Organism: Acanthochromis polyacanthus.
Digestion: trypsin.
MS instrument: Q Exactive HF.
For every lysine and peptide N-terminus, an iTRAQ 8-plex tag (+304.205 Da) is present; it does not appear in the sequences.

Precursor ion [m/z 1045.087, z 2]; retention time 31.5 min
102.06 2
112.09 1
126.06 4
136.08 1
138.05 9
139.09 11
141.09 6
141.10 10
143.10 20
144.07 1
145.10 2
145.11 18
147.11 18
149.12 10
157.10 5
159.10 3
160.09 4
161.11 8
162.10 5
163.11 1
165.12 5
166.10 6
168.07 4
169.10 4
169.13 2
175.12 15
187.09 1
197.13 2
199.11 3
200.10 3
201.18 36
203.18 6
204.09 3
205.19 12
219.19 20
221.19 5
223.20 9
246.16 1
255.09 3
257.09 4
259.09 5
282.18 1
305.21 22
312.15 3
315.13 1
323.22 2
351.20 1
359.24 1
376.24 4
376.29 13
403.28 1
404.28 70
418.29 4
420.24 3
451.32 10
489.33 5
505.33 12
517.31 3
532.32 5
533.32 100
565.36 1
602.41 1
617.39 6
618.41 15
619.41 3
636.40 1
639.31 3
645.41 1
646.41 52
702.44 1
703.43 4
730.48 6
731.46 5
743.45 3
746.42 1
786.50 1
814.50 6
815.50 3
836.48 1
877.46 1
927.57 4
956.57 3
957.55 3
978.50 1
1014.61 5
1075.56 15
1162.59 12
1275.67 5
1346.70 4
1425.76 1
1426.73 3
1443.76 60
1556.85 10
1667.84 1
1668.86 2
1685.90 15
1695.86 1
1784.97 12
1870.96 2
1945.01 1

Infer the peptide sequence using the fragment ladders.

At charge 2+, a precursor m/z of 1045.087 gives a neutral mass of 2088.159 Da.

Beginning at water plus a proton (19.018), read the y ions from the C-terminus:
y1 175.12: +156.10 = R
y2 246.16: +71.04 = A
y3 359.24: +113.08 = L/I
y5 517.31: +158.07 = a gap consistent with A + S, or G + T
y7 746.42: +229.11 = a gap consistent with Q + T
y8 877.46: +131.04 = M
y9 978.50: +101.04 = T
y10 1075.56: +97.06 = P
y11 1162.59: +87.03 = S
y12 1275.67: +113.08 = L/I
y13 1346.70: +71.03 = A
y14 1443.76: +97.06 = P
y15 1556.85: +113.09 = L/I
y16 1685.90: +129.05 = E
From the end of the y ladder to the whole peptide (MH+): 403.27 = V with the terminal +304.21

b-ion series, N-terminus onward, starting at 1.007 (a proton):
b1 404.28: +403.27 = V with the terminal +304.21
b2 533.32: +129.04 = E
b3 646.41: +113.09 = L/I
b4 743.45: +97.04 = P
b5 814.50: +71.05 = A
b6 927.57: +113.07 = L/I
b7 1014.61: +87.04 = S

From these steps alone: VELPALSPTM[gap 229.11][gap 158.07]LAR. L is written for L/I.

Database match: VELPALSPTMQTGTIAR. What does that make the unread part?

The gap of 229.11 is QT, calculated 229.106.
The gap of 158.07 is GT, calculated 158.069.
Peptide mass: 2088.156 Da (calculated).

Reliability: high
Annotated peaks: y1 at 175.12, y2 at 246.16, y3 at 359.24, y5 at 517.31, y7 at 746.42, y8 at 877.46, y9 at 978.50, y10 at 1075.56, y11 at 1162.59, y12 at 1275.67, y13 at 1346.70, y14 at 1443.76, y15 at 1556.85, y16 at 1685.90, b1 at 404.28, b2 at 533.32, b3 at 646.41, b4 at 743.45, b5 at 814.50, b6 at 927.57, b7 at 1014.61, y14-H2O at 1425.76, y14-NH3 at 1426.73, y16-NH3 at 1668.86, a1 at 376.29, a2 at 505.33, a3 at 618.41, a5 at 786.50, int PA at 169.10, int PT at 199.11, int LPA at 282.18, Imm-E at 102.06, Imm-R-NH3 at 112.09, cleaved tag at 305.21